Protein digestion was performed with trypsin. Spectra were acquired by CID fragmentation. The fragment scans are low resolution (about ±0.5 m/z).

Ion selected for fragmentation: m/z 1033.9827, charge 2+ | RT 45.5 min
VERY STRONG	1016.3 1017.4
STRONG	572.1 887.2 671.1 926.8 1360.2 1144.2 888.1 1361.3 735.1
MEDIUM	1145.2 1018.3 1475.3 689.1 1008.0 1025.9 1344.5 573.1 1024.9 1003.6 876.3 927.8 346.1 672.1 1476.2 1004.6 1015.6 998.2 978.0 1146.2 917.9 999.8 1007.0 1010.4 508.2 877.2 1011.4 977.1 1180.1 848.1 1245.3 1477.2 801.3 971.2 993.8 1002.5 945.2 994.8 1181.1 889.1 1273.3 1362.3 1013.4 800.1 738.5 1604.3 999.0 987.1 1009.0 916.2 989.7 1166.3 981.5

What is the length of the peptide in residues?
17 residues long.

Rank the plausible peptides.
LTTFEDSEKESEYGYIR
Match confidence: 99%

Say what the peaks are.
{"y4": 508.2, "y5 +Y": 671.1, "y6 +E": 800.1, "y7 +S": 887.2, "y8 +E": 1016.3, "y9 +K": 1144.2, "y10 +E": 1273.3, "y11 +S": 1360.2, "y12 +D": 1475.3, "y13 +E": 1604.3, "y14++ +F": 876.3, "y15++ +T": 926.8, "y16++ +T": 977.1, "b10": 1180.1, "y8-H2O": 998.2, "b6-H2O": 689.1, "precursor-H2O++": 1024.9, "y5 isotope": 672.1, "y7 isotope": 888.1, "y8 isotope": 1017.4, "y9 isotope": 1145.2, "b10 isotope": 1181.1, "y11 isotope": 1361.3, "y12 isotope": 1476.2}

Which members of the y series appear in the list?
y4, y5, y6, y7, y8, y9, y10, y11, y12, y13, y14, y15 and y16.

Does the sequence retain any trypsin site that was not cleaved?
1 (after K9).

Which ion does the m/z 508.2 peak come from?
Ion y4 is the peak at m/z 508.2: the last 4 residues (GYIR), charge 1+.

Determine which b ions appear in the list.
b10.